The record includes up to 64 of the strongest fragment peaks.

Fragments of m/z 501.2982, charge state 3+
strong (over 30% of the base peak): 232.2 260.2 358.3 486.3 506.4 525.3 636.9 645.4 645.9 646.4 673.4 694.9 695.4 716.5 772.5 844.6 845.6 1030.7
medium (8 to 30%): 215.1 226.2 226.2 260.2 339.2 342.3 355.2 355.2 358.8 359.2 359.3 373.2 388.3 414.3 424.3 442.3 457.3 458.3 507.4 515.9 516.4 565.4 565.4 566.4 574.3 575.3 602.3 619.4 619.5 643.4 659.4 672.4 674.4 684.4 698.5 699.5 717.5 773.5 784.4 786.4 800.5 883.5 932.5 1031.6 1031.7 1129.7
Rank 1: IVC(cam)VK(cm)GAPLFVLK (75%); or none of these (25%)
Ion assignments: y2 (260.2) | y3-17 (342.3) | b3-18 (355.2) | b6^2 (358.3) | y3 (359.3) | b3 (373.2) | b8^2 (442.3) | y4 (506.4) | y4+i (507.4) | y9^2 (515.9) | y10^2 (565.4) | y5 (619.4) | y11^2 (645.4) | y12^2 (694.9) | y6 (716.5) | y6+i (717.5) | b7 (786.4) | y8 (844.6) | y8+i (845.6) | b8 (883.5) | y9 (1030.7) | y9+i (1031.6) | y10 (1129.7)

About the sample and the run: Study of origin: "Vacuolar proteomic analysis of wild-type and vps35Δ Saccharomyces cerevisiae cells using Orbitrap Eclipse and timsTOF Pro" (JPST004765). The biological material was derived from Saccharomyces cerevisiae. Protease used: trypsin. Low-resolution MS/MS; allow 0.5 m/z on fragment masses.